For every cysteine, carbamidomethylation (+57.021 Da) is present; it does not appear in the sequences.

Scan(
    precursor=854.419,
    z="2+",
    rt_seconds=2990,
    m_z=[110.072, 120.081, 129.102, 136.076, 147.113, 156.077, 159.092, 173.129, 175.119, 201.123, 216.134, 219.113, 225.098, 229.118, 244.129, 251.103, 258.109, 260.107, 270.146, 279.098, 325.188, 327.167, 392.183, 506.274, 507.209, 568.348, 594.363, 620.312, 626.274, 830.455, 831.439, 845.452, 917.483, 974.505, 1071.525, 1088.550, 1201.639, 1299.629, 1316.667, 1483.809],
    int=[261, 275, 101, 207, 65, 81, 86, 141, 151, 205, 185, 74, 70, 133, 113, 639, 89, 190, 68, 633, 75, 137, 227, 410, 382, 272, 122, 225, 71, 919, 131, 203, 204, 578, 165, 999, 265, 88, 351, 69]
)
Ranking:
1. DYLDINGSPINPYAR (secure)
Mods: none
Chemical formula: C76H114N20O25
Calculated monoisotopic mass: 1706.8264 Da
Intensity explained: 71%
Cleavages seen: 11 of 14
Source protein: V-type proton ATPase subunit B (VMA2, P16140)
Observed mass: 1706.823 Da
Peptide ends: one end was not made by the enzyme
Order not fixed by the main ion series: D1-Y2, P9-I10, Y13-A14
Interpreted peaks: immonium Y (136.076) | y1 (175.119) | internal LD-CO (201.123) | internal LD (229.118) | a2 (251.103) | b2 (279.098) | internal PIN (325.188) | b3 (392.183) | y4 (506.274) | b4 (507.209) | y5 (620.312) | y7 (830.455) | y8 (917.483) | y9 (974.505) | y10-NH3 (1071.525) | y10 (1088.550) | y11 (1201.639) | b12 (1299.629) | y12 (1316.667)

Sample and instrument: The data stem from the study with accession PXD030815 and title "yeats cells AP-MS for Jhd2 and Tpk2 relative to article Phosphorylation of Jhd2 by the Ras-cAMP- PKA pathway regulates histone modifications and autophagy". The sample material stems from Saccharomyces cerevisiae. The study asks how glucose availability, via the Ras-cAMP-PKA pathway, regulates histone H3K4 trimethylation through phosphorylation of the demethylase Jhd2 by the PKA subunit Tpk2. Affinity purification-mass spectrometry of tagged Jhd2 and Tpk2 from yeast was used to find interacting proteins and to map Jhd2 phosphorylation sites (S321, S340). The sample: material: affinity-purified protein complexes from cell lysate; medium: YPD rich medium; time: grown to OD600 1.0; extract: anti-FLAG or IgG bead affinity purification, on-bead trypsin digest. Cleaved with trypsin. Instrument used: Q Exactive HF. Fragmentation used: HCD.